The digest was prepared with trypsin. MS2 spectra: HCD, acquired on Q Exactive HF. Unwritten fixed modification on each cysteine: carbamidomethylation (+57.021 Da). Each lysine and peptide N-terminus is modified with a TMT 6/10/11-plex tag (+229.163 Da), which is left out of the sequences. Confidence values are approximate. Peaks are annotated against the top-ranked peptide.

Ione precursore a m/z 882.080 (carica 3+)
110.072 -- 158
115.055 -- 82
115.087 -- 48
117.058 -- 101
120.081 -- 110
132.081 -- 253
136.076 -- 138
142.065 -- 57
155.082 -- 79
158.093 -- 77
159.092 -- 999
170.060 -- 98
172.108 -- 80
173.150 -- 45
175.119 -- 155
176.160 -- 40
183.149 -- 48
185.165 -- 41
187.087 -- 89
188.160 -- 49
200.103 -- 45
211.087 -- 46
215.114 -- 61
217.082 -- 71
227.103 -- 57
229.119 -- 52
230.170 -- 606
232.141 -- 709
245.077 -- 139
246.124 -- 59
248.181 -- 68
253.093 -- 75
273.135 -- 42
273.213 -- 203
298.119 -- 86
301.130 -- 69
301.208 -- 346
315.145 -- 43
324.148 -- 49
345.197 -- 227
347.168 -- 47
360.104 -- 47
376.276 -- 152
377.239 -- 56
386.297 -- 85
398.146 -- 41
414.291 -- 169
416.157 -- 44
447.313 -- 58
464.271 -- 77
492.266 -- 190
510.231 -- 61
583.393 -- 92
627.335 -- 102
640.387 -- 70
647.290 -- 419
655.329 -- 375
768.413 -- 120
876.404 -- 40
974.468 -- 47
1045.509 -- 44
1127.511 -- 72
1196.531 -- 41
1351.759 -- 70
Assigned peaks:
ion	m/z
y1	175.12
y2	232.14
y3	347.17
y4	510.23
y5	647.29
y5²⁺	324.15
y8	974.47
y9	1045.51
b1	345.20
b2	492.27
b3	655.33
b4	768.41
b7	1127.51
y1-NH3	158.09
y2-NH3	215.11
y5-H2O²⁺	315.15
b8-H2O	1196.53
a2	464.27
a3	627.34
p-NH3³⁺	876.40
int. QA-CO	172.11
int. QA	200.10
int. DE-CO	217.08
int. ID	229.12
int. DE	245.08
int. DH	253.09
int. HY-CO	273.14
int. HY	301.13
int. DED	360.10
int. DHY	416.16
H immonium	110.07
F immonium	120.08
Y immonium	136.08
W immonium	159.09
cleaved tag	230.17
Match: DFYIDEDSWQAAVIDHYDGR
Reliability: high, 99%
Could also be: none
PTMs: only the fixed ones | Molecular formula: C116[13C]4H167N28[15N]O39 | Theoretical neutral mass: 2643.2081 Da | Backbone bonds with an ion: 12 of 19 | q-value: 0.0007 | Measured neutral mass: 2643.218 Da | Order not shown by the fragments: D5-D7, S8-A11, V13-D15